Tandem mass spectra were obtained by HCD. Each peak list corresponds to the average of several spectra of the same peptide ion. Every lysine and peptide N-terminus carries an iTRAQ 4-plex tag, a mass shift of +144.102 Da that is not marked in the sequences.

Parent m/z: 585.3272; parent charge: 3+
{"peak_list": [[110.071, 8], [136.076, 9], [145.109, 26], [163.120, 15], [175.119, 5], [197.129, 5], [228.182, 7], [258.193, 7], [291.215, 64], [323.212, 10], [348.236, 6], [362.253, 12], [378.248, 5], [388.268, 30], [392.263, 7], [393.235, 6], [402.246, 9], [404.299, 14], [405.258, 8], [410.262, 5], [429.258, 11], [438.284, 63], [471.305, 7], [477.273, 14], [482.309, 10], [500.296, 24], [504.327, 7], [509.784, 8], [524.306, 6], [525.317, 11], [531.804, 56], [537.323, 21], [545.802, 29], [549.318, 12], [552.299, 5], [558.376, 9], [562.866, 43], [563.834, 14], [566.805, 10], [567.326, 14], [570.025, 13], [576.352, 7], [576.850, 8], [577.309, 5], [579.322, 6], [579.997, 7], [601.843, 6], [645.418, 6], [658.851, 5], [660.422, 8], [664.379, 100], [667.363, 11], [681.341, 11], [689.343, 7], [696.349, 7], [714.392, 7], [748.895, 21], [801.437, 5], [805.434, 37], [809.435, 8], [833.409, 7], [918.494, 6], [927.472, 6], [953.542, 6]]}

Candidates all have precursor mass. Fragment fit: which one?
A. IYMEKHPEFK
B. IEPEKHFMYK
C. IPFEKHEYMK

Candidate A. The b and y ion matches total 16 for A, 3 for B and 3 for C.

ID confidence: 99%
Peak identities: {"110.071": "imm. H", "136.076": "imm. Y", "145.109": "tag ion", "258.193": "b1", "291.215": "y1", "402.246": "int. EK", "410.262": "int. KH", "438.284": "y2", "477.273": "b5^2+", "524.306": "a3", "537.323": "y6^2+", "545.802": "b6^2+", "549.318": "y3-H2O", "552.299": "b3", "567.326": "y3", "579.322": "precursor-H2O^3+", "601.843": "y7^2+", "658.851": "b8^2+", "664.379": "y4", "667.363": "y8^2+", "681.341": "b4", "696.349": "int. YMEK", "748.895": "y9^2+", "801.437": "y5", "953.542": "b5"}